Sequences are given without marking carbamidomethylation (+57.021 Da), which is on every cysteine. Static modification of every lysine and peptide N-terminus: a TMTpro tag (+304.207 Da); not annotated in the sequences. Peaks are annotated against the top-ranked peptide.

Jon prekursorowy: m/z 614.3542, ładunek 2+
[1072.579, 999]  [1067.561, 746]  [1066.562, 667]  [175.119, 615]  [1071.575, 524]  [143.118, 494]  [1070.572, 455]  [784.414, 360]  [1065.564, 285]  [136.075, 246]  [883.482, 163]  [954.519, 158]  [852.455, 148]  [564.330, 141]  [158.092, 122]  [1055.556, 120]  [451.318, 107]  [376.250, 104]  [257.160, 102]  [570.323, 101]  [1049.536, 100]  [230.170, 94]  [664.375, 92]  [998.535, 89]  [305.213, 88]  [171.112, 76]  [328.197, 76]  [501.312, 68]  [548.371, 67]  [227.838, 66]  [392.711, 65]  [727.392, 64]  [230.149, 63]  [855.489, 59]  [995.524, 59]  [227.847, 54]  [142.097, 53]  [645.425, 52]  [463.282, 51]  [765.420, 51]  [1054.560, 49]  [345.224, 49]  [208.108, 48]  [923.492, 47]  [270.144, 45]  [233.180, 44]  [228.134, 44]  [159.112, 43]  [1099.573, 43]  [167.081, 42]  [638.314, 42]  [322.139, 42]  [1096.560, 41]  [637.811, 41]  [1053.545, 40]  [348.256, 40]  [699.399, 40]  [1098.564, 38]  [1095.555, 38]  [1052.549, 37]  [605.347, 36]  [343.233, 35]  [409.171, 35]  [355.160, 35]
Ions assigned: [(175.12, "y1"), (345.22, "y3"), (501.31, "y5"), (664.38, "y6"), (765.42, "y7"), (852.46, "y8"), (376.25, "b1"), (463.28, "b2"), (564.33, "b3"), (727.39, "b4"), (784.41, "b5"), (883.48, "b6"), (954.52, "b7"), (158.09, "y1-NH3"), (257.16, "y2-NH3"), (328.20, "y3-NH3"), (348.26, "a1"), (699.40, "a4"), (855.49, "a6"), (605.35, "parent-H2O^2"), (228.13, "internal GVA"), (322.14, "internal TYG"), (409.17, "internal STYG"), (136.08, "Imm-Y"), (305.21, "tag ion")]
Likeliest peptide: ASTYGVAVR
Reliability: high
Alternatives: none
Elemental formula: C48[13C]7H91N13[15N]2O16; Monoisotopic mass: 1226.6944 Da; Explained intensity: 33%; Cleavages seen: 8 of 8; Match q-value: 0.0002; Species: Homo sapiens; Order not shown by the fragments: none

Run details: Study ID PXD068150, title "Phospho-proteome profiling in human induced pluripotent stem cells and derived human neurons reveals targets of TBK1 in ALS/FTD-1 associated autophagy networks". Source organism: Homo sapiens. For digestion, trypsin was used. Ions fragmented via HCD.